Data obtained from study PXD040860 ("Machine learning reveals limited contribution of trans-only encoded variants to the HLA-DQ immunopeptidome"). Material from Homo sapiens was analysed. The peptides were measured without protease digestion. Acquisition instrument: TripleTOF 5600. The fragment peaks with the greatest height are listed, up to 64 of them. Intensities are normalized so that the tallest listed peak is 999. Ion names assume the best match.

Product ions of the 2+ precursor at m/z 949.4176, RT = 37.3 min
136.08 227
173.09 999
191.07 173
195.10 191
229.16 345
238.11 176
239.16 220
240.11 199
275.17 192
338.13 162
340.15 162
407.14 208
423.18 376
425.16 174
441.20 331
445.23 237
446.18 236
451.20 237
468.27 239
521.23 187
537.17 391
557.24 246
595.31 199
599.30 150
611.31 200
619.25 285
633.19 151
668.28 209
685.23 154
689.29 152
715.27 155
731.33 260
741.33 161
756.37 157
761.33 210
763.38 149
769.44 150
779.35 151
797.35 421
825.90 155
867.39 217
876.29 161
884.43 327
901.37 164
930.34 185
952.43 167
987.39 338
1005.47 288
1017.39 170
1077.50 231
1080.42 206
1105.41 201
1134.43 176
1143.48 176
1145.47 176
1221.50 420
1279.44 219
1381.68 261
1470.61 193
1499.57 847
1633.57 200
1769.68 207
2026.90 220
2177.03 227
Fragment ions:
173.09: y2
797.35: b9
987.39: b11
1134.43: b12
1221.50: b13
1499.57: b15
451.20: b6-NH3
779.35: b9-H2O
136.08: immonium Y
Possible peptides: {"GPGGQAAEESCFSYDILPG": "probable, 90%"}
PTMs: none
Formula: C82H120N20O30S
Explained intensity: 25%
Bond coverage: 6 of 18
Protein's organism: Homo sapiens
Neutral mass: 1896.821 Da
Order not fixed by the main ion series: G1-E9, S10-C11, Y14-D15, P18-G19